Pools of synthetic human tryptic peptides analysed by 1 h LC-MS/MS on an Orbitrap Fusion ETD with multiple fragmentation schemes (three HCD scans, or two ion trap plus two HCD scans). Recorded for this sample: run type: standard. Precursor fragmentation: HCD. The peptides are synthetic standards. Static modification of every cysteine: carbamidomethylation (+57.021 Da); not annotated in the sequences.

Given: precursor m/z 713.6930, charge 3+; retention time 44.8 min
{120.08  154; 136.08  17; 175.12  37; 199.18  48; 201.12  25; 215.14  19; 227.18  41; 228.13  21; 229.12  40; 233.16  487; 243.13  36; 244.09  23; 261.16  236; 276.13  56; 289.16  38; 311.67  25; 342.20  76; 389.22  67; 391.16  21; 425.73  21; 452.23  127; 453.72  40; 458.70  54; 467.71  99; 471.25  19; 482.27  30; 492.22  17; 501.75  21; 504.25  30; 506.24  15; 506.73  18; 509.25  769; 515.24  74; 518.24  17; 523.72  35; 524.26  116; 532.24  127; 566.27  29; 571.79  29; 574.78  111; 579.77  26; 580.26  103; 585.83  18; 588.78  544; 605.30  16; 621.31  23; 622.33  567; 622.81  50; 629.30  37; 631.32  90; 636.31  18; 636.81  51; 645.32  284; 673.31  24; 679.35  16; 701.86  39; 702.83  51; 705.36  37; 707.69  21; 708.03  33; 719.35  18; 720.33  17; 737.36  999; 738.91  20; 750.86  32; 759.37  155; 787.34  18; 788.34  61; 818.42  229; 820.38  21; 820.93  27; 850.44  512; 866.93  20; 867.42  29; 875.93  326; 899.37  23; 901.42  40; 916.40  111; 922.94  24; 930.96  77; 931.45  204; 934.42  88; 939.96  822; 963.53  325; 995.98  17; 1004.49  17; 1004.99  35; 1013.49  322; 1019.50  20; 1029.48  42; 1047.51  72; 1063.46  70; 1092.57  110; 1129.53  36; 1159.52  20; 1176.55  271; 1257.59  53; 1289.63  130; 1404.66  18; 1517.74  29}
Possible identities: {"IFQDCRNLELLDLGYNR": "99%"}
Modifications: only the fixed ones
Theoretical neutral mass: 2138.0579 Da
Precursor mass error: -0.3 ppm
Bonds covered: 15 of 16
Measured neutral mass: 2138.057 Da
Residues the ladder does not order: C5-R6
Fragment ions:
120.08 F immonium
136.08 Y immonium
175.12 y1
199.18 int. LL-CO
201.12 int. LD-CO
215.14 int. LE-CO
227.18 int. LL
228.13 int. NL
229.12 int. LD
233.16 a2
243.13 int. LE
244.09 int. QD
261.16 b2
276.13 int. FQ
289.16 y2
311.67 y5++
342.20 int. LLD
389.22 b3
391.16 int. FQD
425.73 y7++
452.23 y3
467.71 b7++
471.25 int. ELLD
482.27 y8++
492.22 y4-NH3
504.25 b4
509.25 y4
524.26 b8++
579.77 b9-H2O++
580.26 b9-NH3++
588.78 b9++
605.30 y5-NH3
622.33 y5
636.31 b10-H2O++
636.81 b10-NH3++
645.32 b10++
701.86 b11++
707.69 precursor-H2O+++
708.03 precursor-H2O+++ isotope
719.35 y6-H2O
720.33 y6-NH3
737.36 y6
750.86 b12-NH3++
759.37 b12++
818.42 y13++
820.38 b6
850.44 y7
866.93 y14-H2O++
867.42 y14-NH3++
875.93 y14++
930.96 y15-H2O++
931.45 y15-NH3++
934.42 b7
939.96 y15++
963.53 y8
1004.49 y16-H2O++
1004.99 y16-NH3++
1013.49 y16++
1019.50 a8
1047.51 b8
1092.57 y9
1159.52 b9-NH3
1176.55 b9
1289.63 b10
1517.74 b12